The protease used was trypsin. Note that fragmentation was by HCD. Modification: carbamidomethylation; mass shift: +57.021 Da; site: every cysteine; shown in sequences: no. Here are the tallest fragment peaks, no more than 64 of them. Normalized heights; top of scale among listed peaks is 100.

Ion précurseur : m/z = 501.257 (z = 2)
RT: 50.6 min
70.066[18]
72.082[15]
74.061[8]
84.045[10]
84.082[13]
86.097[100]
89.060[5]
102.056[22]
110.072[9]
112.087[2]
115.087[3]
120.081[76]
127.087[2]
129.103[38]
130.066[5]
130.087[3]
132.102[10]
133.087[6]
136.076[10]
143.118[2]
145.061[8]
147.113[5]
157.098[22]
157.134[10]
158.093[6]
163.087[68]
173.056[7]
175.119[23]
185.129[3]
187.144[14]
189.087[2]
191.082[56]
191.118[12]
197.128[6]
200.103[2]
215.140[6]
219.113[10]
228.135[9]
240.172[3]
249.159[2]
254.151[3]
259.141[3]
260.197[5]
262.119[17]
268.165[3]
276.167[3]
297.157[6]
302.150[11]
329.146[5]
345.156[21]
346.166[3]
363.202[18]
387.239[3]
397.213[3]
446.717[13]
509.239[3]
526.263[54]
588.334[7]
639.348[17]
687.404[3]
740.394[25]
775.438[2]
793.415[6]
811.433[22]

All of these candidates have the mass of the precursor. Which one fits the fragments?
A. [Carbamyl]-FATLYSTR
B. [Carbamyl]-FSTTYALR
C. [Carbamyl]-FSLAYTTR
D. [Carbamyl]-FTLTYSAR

A

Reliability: 99%
Interpreted peaks: [(86.097, "Imm-L/I"), (120.081, "Imm-F"), (163.087, "a1"), (191.082, "b1"), (526.263, "y4"), (740.394, "y6"), (175.119, "y1"), (811.433, "y7"), (345.156, "b3-18"), (363.202, "y3"), (639.348, "y5"), (262.119, "b2"), (187.144, "TL-28 internal"), (136.076, "Imm-Y"), (74.061, "Imm-T"), (158.093, "y1-17"), (793.415, "y7-18"), (215.140, "TL internal"), (197.128, "TL-18 internal"), (509.239, "y4-17"), (397.213, "y7-18^2"), (259.141, "y2-17"), (276.167, "y2"), (189.087, "ST internal"), (112.087, "Imm-R-17")]